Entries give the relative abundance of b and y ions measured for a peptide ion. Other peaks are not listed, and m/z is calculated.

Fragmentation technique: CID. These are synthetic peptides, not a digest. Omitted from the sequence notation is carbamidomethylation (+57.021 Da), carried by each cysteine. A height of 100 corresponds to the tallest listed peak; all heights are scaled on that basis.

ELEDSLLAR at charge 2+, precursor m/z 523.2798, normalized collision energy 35
175.119 17 y(1)
243.134 17 b(2)
246.156 98 y(2)
280.182 1 y(5)^2
337.695 3 y(6)^2
359.240 100 y(3)
372.177 7 b(3)
402.217 21 y(7)^2
458.759 2 y(8)^2
472.324 38 y(4)
487.203 4 b(4)
559.356 28 y(5)
574.235 2 b(5)
674.383 42 y(6)
687.320 4 b(6)
800.404 7 b(7)
803.426 31 y(7)
871.441 25 b(8)
916.510 30 y(8)

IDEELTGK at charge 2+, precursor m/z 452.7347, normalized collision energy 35
147.113 1 y(1)
204.134 5 y(2)
209.637 1 y(4)^2
229.118 36 b(2)
274.158 1 y(5)^2
305.182 12 y(3)
338.679 1 y(6)^2
358.161 5 b(3)
396.193 1 y(7)^2
418.266 10 y(4)
487.203 5 b(4)
547.309 16 y(5)
600.288 3 b(5)
676.351 100 y(6)
701.335 2 b(6)
758.357 2 b(7)
791.378 58 y(7)

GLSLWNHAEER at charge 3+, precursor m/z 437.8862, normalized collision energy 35
171.113 6 b(2)
175.119 1 y(1)
217.106 1 y(3)^2
258.145 2 b(3)
304.162 1 y(2)
321.154 1 y(5)^2
371.229 2 b(4)
378.175 4 y(6)^2
433.204 1 y(3)
471.215 28 y(7)^2
504.241 1 y(4)
504.749 1 b(9)^2
527.757 6 y(8)^2
557.308 1 b(5)
569.270 1 b(10)^2
571.273 100 y(9)^2
641.300 1 y(5)
755.343 1 y(6)
808.410 1 b(7)
1054.506 1 y(8)

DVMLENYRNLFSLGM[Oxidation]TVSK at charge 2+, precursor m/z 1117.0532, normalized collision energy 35
333.213 3 y(3)
346.143 3 b(3)
434.261 8 y(4)
459.227 3 b(4)
493.255 1 y(9)^2
568.264 4 b(9)^2
581.296 3 y(5)
588.270 2 b(5)
606.818 2 y(11)^2
624.806 5 b(10)^2
638.318 28 y(6)
684.869 2 y(12)^2
698.340 9 b(11)^2
702.313 4 b(6)
741.856 6 b(12)^2
751.402 14 y(7)
766.401 10 y(13)^2
798.398 1 b(13)^2
823.422 26 y(14)^2
826.909 3 b(14)^2
838.434 38 y(8)
865.376 6 b(7)
887.943 14 y(15)^2
900.426 3 b(15)^2
950.950 9 b(16)^2
985.502 24 y(9)
1010.006 8 y(17)^2
1021.477 25 b(8)
1044.000 17 b(18)^2
1059.540 100 y(18)^2
1098.586 45 y(10)
1135.520 10 b(9)
1212.629 16 y(11)
1248.604 52 b(10)
1368.730 17 y(12)
1395.673 92 b(11)
1482.705 32 b(12)
1531.794 7 y(13)
1595.789 89 b(13)
1645.837 6 y(14)
1652.810 14 b(14)
1774.879 5 y(15)
1799.845 17 b(15)
1887.963 2 y(16)
1900.893 5 b(16)

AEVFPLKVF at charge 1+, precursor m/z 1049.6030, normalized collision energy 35
300.155 1 b(3)
393.250 4 y(3)
447.224 2 b(4)
506.334 1 y(4)
544.277 2 b(5)
603.386 32 y(5)
657.361 10 b(6)
750.455 11 y(6)
785.456 12 b(7)
849.523 9 y(7)
884.524 100 b(8)
978.566 1 y(8)

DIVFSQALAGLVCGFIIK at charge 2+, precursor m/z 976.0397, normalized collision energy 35
328.187 8 b(3)
373.281 17 y(3)
475.255 16 b(4)
520.349 38 y(4)
539.310 14 y(10)^2
562.287 11 b(5)
577.371 17 y(5)
631.370 11 y(12)^2
690.346 6 b(6)
695.400 18 y(13)^2
737.401 78 y(6)
761.383 27 b(7)
812.450 47 y(15)^2
836.470 67 y(7)
874.467 36 b(8)
918.526 15 y(17)^2
945.504 86 b(9)
949.554 14 y(8)
1002.525 26 b(10)
1006.575 100 y(9)
1077.613 51 y(10)
1115.609 36 b(11)
1190.697 17 y(11)
1214.678 42 b(12)
1261.734 15 y(12)
1374.709 7 b(13)
1389.792 4 y(13)
1431.730 4 b(14)
1476.824 9 y(14)
1578.798 17 b(15)
1691.883 16 b(16)
1722.961 2 y(16)
1804.967 13 b(17)
1836.045 2 y(17)

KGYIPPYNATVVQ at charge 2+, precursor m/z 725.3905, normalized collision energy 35
246.145 24 y(2)
345.213 2 y(3)
349.187 2 b(3)
410.224 1 b(7)^2
446.261 3 y(4)
462.271 100 b(4)
467.245 1 b(8)^2
517.298 3 y(5)
553.287 5 b(10)^2
559.324 7 b(5)
602.822 33 b(11)^2
631.341 6 y(6)
652.356 95 b(12)^2
794.404 1 y(7)
819.440 6 b(7)
891.457 6 y(8)
933.483 5 b(8)
988.510 93 y(9)
1004.520 11 b(9)
1101.594 2 y(10)
1105.568 9 b(10)
1204.636 78 b(11)
1264.657 1 y(11)
1303.704 53 b(12)
1321.679 1 y(12)

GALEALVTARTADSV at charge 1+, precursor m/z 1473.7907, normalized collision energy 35
442.230 1 b(5)
555.314 1 b(6)
654.382 1 b(7)
719.368 1 y(7)
755.430 1 b(8)
820.416 1 y(8)
826.467 1 b(9)
982.568 3 b(10)
1032.568 1 y(10)
1083.616 1 b(11)
1103.605 10 y(11)
1154.653 2 b(12)
1232.648 1 y(12)
1269.680 100 b(13)
1345.732 1 y(13)
1356.712 3 b(14)
1416.769 1 y(14)

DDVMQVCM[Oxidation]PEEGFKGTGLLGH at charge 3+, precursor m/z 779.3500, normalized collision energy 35
231.061 1 b(2)
299.171 2 y(6)^2
326.182 3 y(3)
330.130 19 b(3)
439.266 2 y(4)
461.170 10 b(4)
465.264 4 y(9)^2
493.775 8 y(10)^2
496.288 6 y(5)
558.296 8 y(11)^2
589.229 13 b(5)
597.336 35 y(6)
622.817 9 y(12)^2
654.357 14 y(7)
671.344 53 y(13)^2
688.297 38 b(6)
782.452 3 y(8)
824.877 79 y(15)^2
841.847 8 b(14)^2
848.328 12 b(7)
870.357 5 b(15)^2
874.411 100 y(16)^2
929.520 24 y(9)
938.440 38 y(17)^2
949.392 7 b(17)^2
986.542 18 y(10)
995.363 25 b(8)
1003.960 96 y(18)^2
1005.934 7 b(18)^2
1053.495 10 y(19)^2
1062.476 5 b(19)^2
1090.987 10 b(20)^2
1092.416 2 b(9)
1115.584 3 y(11)
1221.458 2 b(10)
1244.627 2 y(12)
1341.680 3 y(13)
1350.501 3 b(11)
1407.522 1 b(12)
1488.715 1 y(14)
1554.591 1 b(13)
1875.873 1 y(17)

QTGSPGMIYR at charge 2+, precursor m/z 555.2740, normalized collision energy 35
175.119 9 y(1)
230.114 5 b(2)
287.135 1 b(3)
320.168 1 y(5)^2
338.182 24 y(2)
368.694 51 y(6)^2
374.167 9 b(4)
412.210 5 y(7)^2
440.721 5 y(8)^2
451.266 31 y(3)
471.220 1 b(5)
491.245 7 y(9)^2
582.307 11 y(4)
639.328 10 y(5)
659.282 3 b(7)
736.381 100 y(6)
772.366 2 b(8)
823.413 8 y(7)
880.435 20 y(8)
935.429 3 b(9)
981.482 4 y(9)

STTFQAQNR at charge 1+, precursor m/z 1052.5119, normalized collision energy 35
417.220 32 y(3)
437.203 33 b(4)
488.258 87 y(4)
565.262 54 b(5)
616.316 52 y(5)
636.299 45 b(6)
763.385 100 y(6)
764.357 33 b(7)
864.432 65 y(7)
878.400 26 b(8)
965.480 26 y(8)

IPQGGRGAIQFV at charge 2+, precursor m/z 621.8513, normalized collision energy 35
211.144 1 b(2)
265.155 11 y(2)
333.688 1 b(7)^2
339.203 1 b(3)
369.206 1 b(8)^2
393.213 4 y(3)
396.224 1 b(4)
424.243 3 y(8)^2
425.748 1 b(9)^2
453.246 1 b(5)
489.778 21 b(10)^2
516.783 6 y(10)^2
563.312 36 b(11)^2
565.309 100 y(11)^2
577.334 1 y(5)
609.347 2 b(6)
634.356 1 y(6)
666.368 1 b(7)
737.405 9 b(8)
790.457 1 y(7)
847.478 2 y(8)
850.489 21 b(9)
904.500 11 y(9)
978.548 19 b(10)
1032.558 10 y(10)
1125.616 1 b(11)
1129.611 1 y(11)

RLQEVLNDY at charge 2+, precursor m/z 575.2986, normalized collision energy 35
182.081 13 y(1)
270.192 2 b(2)
297.108 32 y(2)
313.685 1 b(5)^2
370.227 4 b(6)^2
398.251 12 b(3)
411.151 44 y(3)
427.248 3 b(7)^2
484.762 50 b(8)^2
524.235 58 y(4)
527.294 15 b(4)
623.304 10 y(5)
626.362 100 b(5)
739.446 92 b(6)
752.346 7 y(6)
853.489 53 b(7)
880.405 2 y(7)
968.516 51 b(8)

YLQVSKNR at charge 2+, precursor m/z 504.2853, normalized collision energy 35
175.119 19 y(1)
252.648 2 y(4)^2
277.155 25 b(2)
289.162 14 y(2)
302.182 2 y(5)^2
360.208 7 b(6)^2
366.212 67 y(6)^2
405.213 48 b(3)
417.229 24 b(7)^2
417.257 24 y(3)
422.754 33 y(7)^2
504.282 1 b(4)
504.289 1 y(4)
591.314 13 b(5)
603.357 100 y(5)
719.409 7 b(6)
731.416 85 y(6)
833.452 9 b(7)
844.500 4 y(7)